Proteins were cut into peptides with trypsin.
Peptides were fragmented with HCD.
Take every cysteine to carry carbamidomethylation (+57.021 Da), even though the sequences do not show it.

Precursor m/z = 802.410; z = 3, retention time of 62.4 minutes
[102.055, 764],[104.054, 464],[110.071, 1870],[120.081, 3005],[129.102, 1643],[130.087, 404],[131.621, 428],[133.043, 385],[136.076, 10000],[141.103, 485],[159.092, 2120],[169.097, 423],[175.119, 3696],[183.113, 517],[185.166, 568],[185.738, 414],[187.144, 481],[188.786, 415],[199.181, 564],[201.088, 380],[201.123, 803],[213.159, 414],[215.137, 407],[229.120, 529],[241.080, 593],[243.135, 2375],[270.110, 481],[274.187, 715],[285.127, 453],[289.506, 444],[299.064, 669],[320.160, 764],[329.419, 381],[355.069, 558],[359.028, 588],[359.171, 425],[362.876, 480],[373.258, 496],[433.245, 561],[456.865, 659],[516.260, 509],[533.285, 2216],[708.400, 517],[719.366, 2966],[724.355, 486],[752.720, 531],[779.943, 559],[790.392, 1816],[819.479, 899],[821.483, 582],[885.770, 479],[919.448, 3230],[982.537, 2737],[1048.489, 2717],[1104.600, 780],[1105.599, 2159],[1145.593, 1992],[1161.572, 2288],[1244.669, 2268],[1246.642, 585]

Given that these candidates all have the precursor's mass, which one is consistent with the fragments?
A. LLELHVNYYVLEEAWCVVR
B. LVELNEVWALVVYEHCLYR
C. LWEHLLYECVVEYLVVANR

A - LLELHVNYYVLEEAWCVVR.

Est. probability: 90%
Ions assigned:
  175.119 y1
  274.187 y2
  373.258 y3
  533.285 y4
  719.366 y5
  919.448 y7
  1048.489 y8
  1161.572 y9
  819.479 b7
  982.537 b8
  1145.593 b9
  1244.669 b10
  516.260 y4-NH3
  199.181 a2
  185.166 internal VL-CO
  201.088 internal EA
  213.159 internal VL
  215.137 internal LE-CO
  243.135 internal LE
  102.055 Imm-E
  110.071 Imm-H
  133.043 Imm-C(cam)
  136.076 Imm-Y
  159.092 Imm-W